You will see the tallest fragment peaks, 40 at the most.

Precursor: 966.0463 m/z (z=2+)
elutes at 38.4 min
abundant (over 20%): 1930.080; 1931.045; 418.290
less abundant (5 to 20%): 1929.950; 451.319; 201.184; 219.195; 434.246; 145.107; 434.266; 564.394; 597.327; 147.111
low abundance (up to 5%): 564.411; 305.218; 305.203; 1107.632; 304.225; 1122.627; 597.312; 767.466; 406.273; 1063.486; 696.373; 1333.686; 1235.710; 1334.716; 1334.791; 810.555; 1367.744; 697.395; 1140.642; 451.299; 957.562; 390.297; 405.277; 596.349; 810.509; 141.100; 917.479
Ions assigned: 451.319 -> y1 +K(+304.21); 564.394 -> y2 +L; 1122.627 -> y7; 1235.710 -> y8 +L; 1334.791 -> y9 +V; 434.246 -> b1 +(+304.21)-E; 597.312 -> b2 +Y; 696.373 -> b3 +V; 1107.632 -> b7; 1367.744 -> b9 +ME; 957.562 -> precursor-NH3(2+)
Top candidate: (+304.21)-EYVLGLQMELK(+304.21)
Confidence in the match: highly likely
Modifications: an iTRAQ 8-plex tag on the N-terminus and an iTRAQ 8-plex tag on K11
Calculated mass: 1930.1059 Da
Intensity explained: 15%
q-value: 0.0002
Measured neutral mass: 1930.078 Da

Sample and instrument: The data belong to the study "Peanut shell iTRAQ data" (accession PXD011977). Sample source (organism): Arachis hypogaea. Recorded for this sample: run type: fraction series; material: shell; extract: high-pH reversed-phase peptide fraction; itraq channels: mixed treatment conditions. Digestion was done with trypsin. The mass spectrometer was TripleTOF 5600.